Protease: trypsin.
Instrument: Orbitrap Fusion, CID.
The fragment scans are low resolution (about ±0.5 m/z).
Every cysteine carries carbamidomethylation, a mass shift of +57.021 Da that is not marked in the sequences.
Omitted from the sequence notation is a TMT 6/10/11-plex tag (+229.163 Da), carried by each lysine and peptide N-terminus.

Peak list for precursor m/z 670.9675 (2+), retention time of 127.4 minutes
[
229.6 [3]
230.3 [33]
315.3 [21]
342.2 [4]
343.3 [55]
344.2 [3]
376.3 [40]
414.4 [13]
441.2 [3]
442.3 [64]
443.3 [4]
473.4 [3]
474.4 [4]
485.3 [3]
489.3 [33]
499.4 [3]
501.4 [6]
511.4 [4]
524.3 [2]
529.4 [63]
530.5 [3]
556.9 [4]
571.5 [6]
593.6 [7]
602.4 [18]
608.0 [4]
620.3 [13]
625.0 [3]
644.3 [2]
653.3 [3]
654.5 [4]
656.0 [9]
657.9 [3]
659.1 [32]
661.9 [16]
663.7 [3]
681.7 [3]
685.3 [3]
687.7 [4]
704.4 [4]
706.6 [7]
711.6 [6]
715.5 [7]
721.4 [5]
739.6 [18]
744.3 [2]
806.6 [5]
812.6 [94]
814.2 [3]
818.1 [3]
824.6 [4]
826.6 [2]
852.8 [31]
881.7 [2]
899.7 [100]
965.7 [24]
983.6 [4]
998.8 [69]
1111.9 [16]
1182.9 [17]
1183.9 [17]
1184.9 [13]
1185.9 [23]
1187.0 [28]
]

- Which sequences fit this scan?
  LVSPLLLK
Confidence: 99%

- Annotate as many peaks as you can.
  y6 = 899.7 | y5 = 812.6 | y7 = 998.8 | b2 = 442.3 | b3 = 529.4 | b1 = 343.3 | y1 = 376.3 | y2 = 489.3 | b6 = 852.8 | b7 = 965.7 | a1 = 315.3 | y3 = 602.4 | b5 = 739.6 | parent-H2O++ = 661.9 | a2 = 414.4 | y4 = 715.5 | a5 = 711.6 | a3 = 501.4 | b3-H2O = 511.4 | b2 13C = 443.3 | b3 13C = 530.5 | y6-H2O = 881.7

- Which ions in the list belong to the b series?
  b1, b2, b3, b5, b6 and b7.

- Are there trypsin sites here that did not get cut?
  Missed sites: 0.

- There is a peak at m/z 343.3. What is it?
  The annotation at m/z 343.3 is b1, which stands for the first residue (L), charge 1+.